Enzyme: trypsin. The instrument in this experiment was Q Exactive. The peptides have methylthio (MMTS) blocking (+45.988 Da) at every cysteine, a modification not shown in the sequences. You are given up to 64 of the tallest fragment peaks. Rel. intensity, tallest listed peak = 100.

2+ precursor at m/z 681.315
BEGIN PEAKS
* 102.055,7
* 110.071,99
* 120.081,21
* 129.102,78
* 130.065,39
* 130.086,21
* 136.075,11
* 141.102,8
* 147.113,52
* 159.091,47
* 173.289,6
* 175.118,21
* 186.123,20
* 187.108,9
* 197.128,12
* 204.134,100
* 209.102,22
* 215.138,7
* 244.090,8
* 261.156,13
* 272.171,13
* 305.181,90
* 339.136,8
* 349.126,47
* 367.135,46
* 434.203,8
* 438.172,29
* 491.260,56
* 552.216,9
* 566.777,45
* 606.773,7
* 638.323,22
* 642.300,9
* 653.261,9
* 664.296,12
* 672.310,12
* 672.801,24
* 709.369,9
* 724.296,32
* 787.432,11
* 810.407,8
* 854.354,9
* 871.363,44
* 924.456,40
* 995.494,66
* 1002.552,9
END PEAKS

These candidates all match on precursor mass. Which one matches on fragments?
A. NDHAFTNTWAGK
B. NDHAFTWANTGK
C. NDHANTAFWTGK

C - NDHANTAFWTGK.

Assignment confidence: secure, 99%
Peak identities: 110.07 immonium H, 120.08 immonium F, 129.10 y1-H2O, 130.09 y1-NH3, 147.11 y1, 159.09 immonium W, 186.12 y2-H2O, 187.11 y2-NH3, 204.13 y2, 209.10 int(HA), 305.18 y3, 339.14 a3, 349.13 b3-H2O, 367.14 b3, 434.20 int(NTAF), 438.17 b4, 491.26 y4, 552.22 b5, 566.78 y10(2+), 638.32 y5, 653.26 b6, 672.31 prec-H2O(2+), 672.80 prec-NH3(2+), 709.37 y6, 724.30 b7, 810.41 y7, 871.36 b8, 924.46 y8, 995.49 y9